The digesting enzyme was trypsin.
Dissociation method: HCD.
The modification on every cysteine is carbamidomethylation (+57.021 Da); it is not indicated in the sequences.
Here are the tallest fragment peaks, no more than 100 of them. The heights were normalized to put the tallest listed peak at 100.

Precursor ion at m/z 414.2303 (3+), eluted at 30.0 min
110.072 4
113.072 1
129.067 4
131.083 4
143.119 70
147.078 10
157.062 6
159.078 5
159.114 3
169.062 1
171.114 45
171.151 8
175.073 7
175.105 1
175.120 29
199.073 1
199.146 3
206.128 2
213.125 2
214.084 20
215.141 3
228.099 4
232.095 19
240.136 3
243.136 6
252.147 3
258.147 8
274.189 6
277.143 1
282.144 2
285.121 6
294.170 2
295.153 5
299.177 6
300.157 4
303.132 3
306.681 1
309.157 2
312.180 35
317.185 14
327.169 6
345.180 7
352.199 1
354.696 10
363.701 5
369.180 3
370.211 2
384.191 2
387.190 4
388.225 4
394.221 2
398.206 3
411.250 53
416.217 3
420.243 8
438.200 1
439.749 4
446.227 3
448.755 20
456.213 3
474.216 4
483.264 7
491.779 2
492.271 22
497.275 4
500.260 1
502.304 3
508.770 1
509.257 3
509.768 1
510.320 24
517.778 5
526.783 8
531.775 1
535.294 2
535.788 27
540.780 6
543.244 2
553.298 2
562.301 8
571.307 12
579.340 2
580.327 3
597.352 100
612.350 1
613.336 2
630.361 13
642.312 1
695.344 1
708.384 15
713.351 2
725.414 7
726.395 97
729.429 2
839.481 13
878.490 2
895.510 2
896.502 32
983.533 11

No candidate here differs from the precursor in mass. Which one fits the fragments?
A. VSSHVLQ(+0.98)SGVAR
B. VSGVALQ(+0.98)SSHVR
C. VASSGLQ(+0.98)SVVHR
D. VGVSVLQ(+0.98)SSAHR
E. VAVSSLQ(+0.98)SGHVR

Answer: C

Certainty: 0.99
Peaks accounted for:
110.072,imm. H
131.083,int. AS-CO
143.119,a2
147.078,int. SS-CO
157.062,int. SS-H2O
159.078,int. AS
171.114,b2
171.151,int. VV-CO
175.073,int. SS
175.120,y1
199.146,int. VV
206.128,y3++
214.084,int. SSG-H2O
215.141,int. LQ(+0.98)-CO
232.095,int. SSG
240.136,b3-H2O
243.136,int. LQ(+0.98)
258.147,b3
294.170,y2-H2O
295.153,y2-NH3
299.177,y5++
300.157,int. GLQ(+0.98)
303.132,int. ASSG
312.180,y2
317.185,a4
327.169,b4-H2O
345.180,b4
354.696,y6-H2O++
363.701,y6++
384.191,b5-H2O
387.190,int. SGLQ(+0.98)
394.221,y3-NH3
411.250,y3
420.243,y7++
439.749,y8-H2O++
448.755,y8++
483.264,y9-H2O++
492.271,y9++
497.275,b6-H2O
510.320,y4
526.783,y10-H2O++
535.788,y10++
562.301,y11-H2O++
571.307,y11++
579.340,y5-H2O
580.327,y5-NH3
597.352,y5
708.384,y6-H2O
713.351,b8-H2O
726.395,y6
839.481,y7
878.490,y8-H2O
896.502,y8
983.533,y9